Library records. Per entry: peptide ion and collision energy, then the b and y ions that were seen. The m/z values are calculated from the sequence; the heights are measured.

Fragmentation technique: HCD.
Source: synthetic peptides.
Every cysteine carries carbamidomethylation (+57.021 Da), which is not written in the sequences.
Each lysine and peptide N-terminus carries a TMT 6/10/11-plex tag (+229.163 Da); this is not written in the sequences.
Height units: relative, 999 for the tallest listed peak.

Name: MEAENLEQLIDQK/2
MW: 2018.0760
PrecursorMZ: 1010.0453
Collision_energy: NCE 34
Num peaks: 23
361.211 250 b1
376.276 290 y1
490.253 400 b2
504.334 999 y2
561.290 210 b3
619.361 410 y3
690.333 320 b4
732.445 220 y4
804.376 400 b5
845.529 150 y5
917.460 250 b6
973.588 140 y6
1046.503 300 b7
1102.631 150 y7
1174.561 250 b8
1215.715 80 y8
1287.645 190 b9
1329.758 70 y9
1400.729 80 b10
1458.800 30 y10
1515.756 160 b11
1529.837 40 y11
1658.880 10 y12

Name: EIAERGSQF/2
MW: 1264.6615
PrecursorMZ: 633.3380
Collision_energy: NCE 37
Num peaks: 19
166.086 240 y1
294.145 100 y2
359.213 999 b1
381.177 20 y3
414.742 529 b5++
438.198 30 y4
443.253 130 b6++
472.297 619 b2
486.769 250 b7++
543.334 879 b3
550.799 679 b8++
594.299 509 y5
672.377 929 b4
723.342 110 y6
794.379 430 y7
885.499 20 b6
907.463 839 y8
972.531 70 b7
1100.590 20 b8

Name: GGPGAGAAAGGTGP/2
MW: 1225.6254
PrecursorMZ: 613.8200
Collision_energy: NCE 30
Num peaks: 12
116.071 569 y1
173.092 999 y2
274.140 160 y3
388.183 110 y5
569.324 90 b5
697.383 370 b7
768.420 819 b8
839.457 759 b9
896.479 430 b10
953.500 350 b11
1054.548 410 b12
1111.569 150 b13

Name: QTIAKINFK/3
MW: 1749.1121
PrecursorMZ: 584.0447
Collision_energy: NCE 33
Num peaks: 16
358.229 579 b1
376.276 270 y1
459.276 220 b2
500.831 619 b5++
523.344 250 y2
554.368 230 y5++
557.373 539 b6++
572.361 280 b3
589.887 519 y6++
614.395 390 b7++
637.387 490 y3
643.398 160 b4
646.429 320 y7++
687.929 170 b8++
696.953 999 y8++
750.471 220 y4